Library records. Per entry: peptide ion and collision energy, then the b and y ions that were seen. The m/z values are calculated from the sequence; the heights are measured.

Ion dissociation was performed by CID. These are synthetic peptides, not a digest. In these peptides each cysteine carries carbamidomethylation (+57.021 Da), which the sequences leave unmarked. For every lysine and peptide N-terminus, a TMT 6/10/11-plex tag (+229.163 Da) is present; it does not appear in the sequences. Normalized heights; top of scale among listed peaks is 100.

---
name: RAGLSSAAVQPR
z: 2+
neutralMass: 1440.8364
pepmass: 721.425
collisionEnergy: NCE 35
m_z: [272.172,386.271,400.230,401.243,436.761,457.308,464.764,472.280,493.275,499.299,514.330,521.814,528.793,570.336,585.843,627.414,634.370,641.373,714.446,728.405,801.478,815.437,872.515,928.521,943.552,985.543,1042.621,1056.580,1170.679,1267.732]
height: [18,23,5,4,8,5,2,27,1,6,35,35,3,9,100,7,32,15,12,6,6,15,7,21,23,27,41,90,79,20]
annotation: ["y2","b1","y3","b6^2","b7^2","b2","y9^2","b8^2","y10^2","y4","b3","b9^2","y11^2","y5","b10^2","b4","b11^2","y6","b5","y7","b6","y8","b7","y9","b8","y10","b9","y11","b10","b11"]

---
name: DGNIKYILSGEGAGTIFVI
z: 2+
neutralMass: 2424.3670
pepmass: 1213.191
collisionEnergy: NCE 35
m_z: [345.197,516.262,629.346,731.937,760.448,824.969,853.480,888.998,917.509,968.033,986.604,1024.575,1098.109,1147.643,1149.667,1163.631,1262.751,1375.835,1462.867,1519.888,1648.931,1705.953,1776.990,1797.036]
height: [1,2,2,4,3,14,9,19,14,45,5,47,100,80,12,3,10,11,5,1,7,1,3,1]
annotation: ["b1","b3","b4","b9^2","b10^2","b11^2","b12^2","b13^2","b14^2","b15^2","b5","b16^2","b17^2","b18^2","b6","y12","b7","b8","b9","b10","b11","b12","b13","y15"]

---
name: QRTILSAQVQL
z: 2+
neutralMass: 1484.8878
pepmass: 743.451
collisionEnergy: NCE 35
m_z: [260.160,358.229,359.229,421.276,464.793,487.287,500.311,514.330,558.325,564.340,564.840,613.875,615.378,645.357,677.904,728.462,841.546,928.578,972.572,999.615,1127.673,1128.674,1226.742]
height: [2,2,2,2,3,1,6,4,1,74,13,48,2,1,100,7,13,5,1,10,18,9,23]
annotation: ["y2","b1","y3","b5^2","b6^2","y4","b7^2","b2","y5","b8^2","y10^2","b9^2","b3","y6","b10^2","b4","b5","b6","y9","b7","b8","y10","b9"]

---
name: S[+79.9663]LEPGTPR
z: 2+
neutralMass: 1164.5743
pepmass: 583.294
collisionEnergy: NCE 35
m_z: [175.119,272.172,373.219,385.214,397.169,430.241,510.253,527.294,639.295,656.336,736.348,769.420,793.369,894.417,991.470]
height: [8,29,3,3,8,2,12,100,60,6,2,11,3,32,6]
annotation: ["y1","y2","y3","y7^2","b1","y4","b2","y5","b3","y6","b4","y7","b5","b6","b7"]

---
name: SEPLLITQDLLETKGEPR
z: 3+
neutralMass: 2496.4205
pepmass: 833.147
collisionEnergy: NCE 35
m_z: [272.172,317.202,446.245,458.236,523.296,543.298,579.838,636.380,656.382,693.893,757.922,769.466,808.446,815.494,864.988,882.550,916.541,921.530,978.072,983.597,1020.603,1026.599,1045.584,1049.114,1091.120,1111.656,1113.635,1158.668,1162.162,1226.683,1271.752,1339.767,1386.779,1452.851,1514.838,1581.894,1615.885]
height: [18,3,15,11,1,1,2,39,8,3,1,16,6,3,3,14,5,1,2,2,8,39,6,3,3,2,100,5,6,14,3,2,3,2,1,3,3]
annotation: ["y2","b1","b2","y4","y7^2","b3","y8^2","y9^2","b4","y10^2","y11^2","b5","y12^2","y5","y13^2","b6","y6","y14^2","y15^2","b7","b14^2","y16^2","y7","b15^2","y17^2","b8","b16^2","y8","b17^2","b9","y9","b10","y10","b11","y11","b12","y12"]